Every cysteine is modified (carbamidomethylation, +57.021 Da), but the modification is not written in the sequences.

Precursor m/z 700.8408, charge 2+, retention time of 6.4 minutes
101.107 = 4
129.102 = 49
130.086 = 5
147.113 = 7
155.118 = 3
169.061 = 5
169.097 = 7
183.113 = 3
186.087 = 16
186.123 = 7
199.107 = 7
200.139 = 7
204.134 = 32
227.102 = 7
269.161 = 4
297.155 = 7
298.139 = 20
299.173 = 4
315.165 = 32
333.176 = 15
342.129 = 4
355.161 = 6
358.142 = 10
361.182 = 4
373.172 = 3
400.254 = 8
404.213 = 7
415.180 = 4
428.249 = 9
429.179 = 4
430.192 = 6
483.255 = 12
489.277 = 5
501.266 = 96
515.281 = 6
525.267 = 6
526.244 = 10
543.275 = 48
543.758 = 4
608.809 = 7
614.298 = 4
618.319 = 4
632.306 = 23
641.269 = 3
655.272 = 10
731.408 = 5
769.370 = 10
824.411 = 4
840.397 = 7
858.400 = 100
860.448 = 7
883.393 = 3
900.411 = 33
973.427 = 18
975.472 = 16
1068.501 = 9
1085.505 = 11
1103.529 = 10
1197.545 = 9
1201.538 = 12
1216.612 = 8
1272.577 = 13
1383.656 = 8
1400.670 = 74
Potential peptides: {"KADLDPEMPAEGK": "99%"}
Modified residues: none; Chemical formula: C59H97N15O22S; Theoretical neutral mass: 1399.6653 Da; Explained intensity: 85%; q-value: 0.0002; Neutral mass: 1399.667 Da
What each peak is: 147.113: y1, 204.134: y2, 333.176: y3, 404.213: y4, 501.266: y5, 632.306: y6, 858.400: y8, 973.427: y9, 543.758: y10^2, 1201.538: y11, 1272.577: y12, 200.139: b2, 315.165: b3, 428.249: b4, 543.275: b5, 769.370: b7, 900.411: b8, 1068.501: b10, 1197.545: b11, 129.102: y1-H2O, 130.086: y1-NH3, 186.123: y2-H2O, 483.255: y5-H2O, 614.298: y6-H2O, 840.397: y8-H2O, 183.113: b2-NH3, 297.155: b3-H2O, 298.139: b3-NH3, 525.267: b5-H2O, 526.244: b5-NH3, 101.107: a1, 400.254: a4, 515.281: a5, 1400.670: precursor, 169.097: int(PA), 199.107: int(PE-CO), 227.102: int(PE), 342.129: int(DPE), 355.161: int(PAEG), 358.142: int(PEM), 415.180: int(ADLD), 429.179: int(EMPA), 655.272: int(PEMPAE)

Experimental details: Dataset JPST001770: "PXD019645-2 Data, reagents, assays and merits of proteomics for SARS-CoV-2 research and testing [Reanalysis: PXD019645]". Peptides were generated by digestion with trypsin. The instrument in this experiment was Orbitrap Fusion Lumos.